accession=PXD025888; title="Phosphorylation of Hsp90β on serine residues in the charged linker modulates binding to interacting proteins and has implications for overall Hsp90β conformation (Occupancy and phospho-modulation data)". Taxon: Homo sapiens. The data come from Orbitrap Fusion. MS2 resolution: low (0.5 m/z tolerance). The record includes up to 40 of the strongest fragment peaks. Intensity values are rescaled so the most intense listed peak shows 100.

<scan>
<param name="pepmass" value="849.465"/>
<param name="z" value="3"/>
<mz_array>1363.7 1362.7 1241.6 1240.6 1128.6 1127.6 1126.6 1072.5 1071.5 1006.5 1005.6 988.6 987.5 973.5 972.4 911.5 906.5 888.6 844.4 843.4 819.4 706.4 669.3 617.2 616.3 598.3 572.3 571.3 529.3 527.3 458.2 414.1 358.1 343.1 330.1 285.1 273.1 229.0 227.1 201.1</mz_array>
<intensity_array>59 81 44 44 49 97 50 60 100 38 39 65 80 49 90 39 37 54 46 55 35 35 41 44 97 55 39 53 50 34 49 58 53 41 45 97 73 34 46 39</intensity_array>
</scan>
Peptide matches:
  LIIHQTLSVLEDIVENISGESTK[Label:13C(6)15N(2)] [99%]
Modifications: a heavy SILAC label on K23
Elemental formula: C105[13C]6H188N26[15N]2O39
Calculated mass: 2545.3730 Da
Share of listed intensity explained: 43%
From protein: Exportin-6 (XPO6, Q96QU8)
Position in protein: 783-805
Organism: Homo sapiens
Neutral mass: 2545.373 Da
Assignments: {"y3": 343.1, "y5": 529.3, "y6": 616.3, "y9": 972.4, "y10": 1071.5, "b2": 227.1, "b6": 706.4, "b7": 819.4, "b8": 906.5, "b9": 1005.6, "b12": 1362.7, "b9-H2O": 987.5, "y6 isotope": 617.2, "y9 isotope": 973.5, "y10 isotope": 1072.5, "b12 isotope": 1363.7}